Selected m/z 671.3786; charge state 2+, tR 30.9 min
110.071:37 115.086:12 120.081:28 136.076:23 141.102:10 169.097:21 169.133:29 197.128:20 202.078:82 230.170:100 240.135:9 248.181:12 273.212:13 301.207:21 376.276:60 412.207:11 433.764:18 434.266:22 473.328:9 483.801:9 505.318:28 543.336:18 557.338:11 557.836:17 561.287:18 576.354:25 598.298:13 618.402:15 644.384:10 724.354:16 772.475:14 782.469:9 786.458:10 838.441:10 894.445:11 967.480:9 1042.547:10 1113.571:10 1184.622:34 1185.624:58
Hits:
1) [TMT6plex]-AMEYLEK[TMT6plex], probability 99%
Molecular formula: C55[13C]8H102N10[15N]2O17S
Mass error: +0.8 ppm
Share of listed intensity explained: 33%
Bond coverage: 5 of 6
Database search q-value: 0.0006
Order not fixed by the main ion series: M2-E3
Peaks accounted for: cleaved tag 230.170, y1 376.276, y2 505.318, imm. Y 136.076, b1 301.207, b3 561.287, b4 724.354, y3 618.402, a1 273.212

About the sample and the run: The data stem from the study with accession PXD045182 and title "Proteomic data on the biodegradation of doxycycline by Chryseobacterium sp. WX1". Source species: Chryseobacterium sp. P567. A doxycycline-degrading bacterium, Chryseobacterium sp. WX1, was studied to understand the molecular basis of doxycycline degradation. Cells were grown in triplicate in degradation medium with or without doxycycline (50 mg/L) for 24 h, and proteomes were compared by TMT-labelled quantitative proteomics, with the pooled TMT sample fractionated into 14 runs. Recorded for this sample: strain: WX1; material: cells; time: 24 h; medium: doxycycline degradation medium. The proteins underwent trypsin digestion. MS instrument: Orbitrap Exploris 480 | fragmentation: HCD.